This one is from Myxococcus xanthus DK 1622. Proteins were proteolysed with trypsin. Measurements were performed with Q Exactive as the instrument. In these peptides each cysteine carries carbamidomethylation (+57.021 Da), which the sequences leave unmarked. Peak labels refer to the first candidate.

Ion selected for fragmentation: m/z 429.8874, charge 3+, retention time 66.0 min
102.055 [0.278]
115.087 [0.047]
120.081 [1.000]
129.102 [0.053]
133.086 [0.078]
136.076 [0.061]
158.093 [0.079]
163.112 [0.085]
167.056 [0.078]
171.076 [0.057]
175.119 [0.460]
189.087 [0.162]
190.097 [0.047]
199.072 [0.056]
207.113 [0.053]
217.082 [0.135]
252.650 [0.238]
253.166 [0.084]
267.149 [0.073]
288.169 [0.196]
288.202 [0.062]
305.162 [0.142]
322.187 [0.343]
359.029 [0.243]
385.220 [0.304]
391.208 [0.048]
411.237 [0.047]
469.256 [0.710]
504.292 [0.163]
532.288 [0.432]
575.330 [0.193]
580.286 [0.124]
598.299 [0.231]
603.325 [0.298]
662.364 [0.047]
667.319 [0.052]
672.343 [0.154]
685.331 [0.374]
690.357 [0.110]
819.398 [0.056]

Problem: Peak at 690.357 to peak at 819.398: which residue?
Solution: Gap: 129.041 | Match: glutamate (E) | Residue mass: 129.043

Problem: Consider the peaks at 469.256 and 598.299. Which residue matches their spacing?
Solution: The two peaks differ by 129.043; this matches glutamate (E), residue mass 129.043.

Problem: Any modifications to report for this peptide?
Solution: No modifications to list.

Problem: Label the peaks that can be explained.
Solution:
y1 +R	175.119
y2 +F	322.187
y3 +F	469.256
y4 +E	598.299
y5 +S	685.331
b3 +LRD	385.220
b4 +F	532.288
b5 +A	603.325
b6 +S	690.357
b7 +E	819.398
y1-NH3	158.093
y2-NH3	305.162
y4-H2O	580.286
y5-H2O	667.319
b2-NH3	253.166
b6-H2O	672.343
a4	504.292
a5	575.330
a6	662.364
internal-SE-CO	189.087
internal-SE-H2O	199.072
internal-SE	217.082
immonium E	102.055
immonium F	120.081

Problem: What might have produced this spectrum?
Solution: LRDFASEFFR
Posterior probability: 99%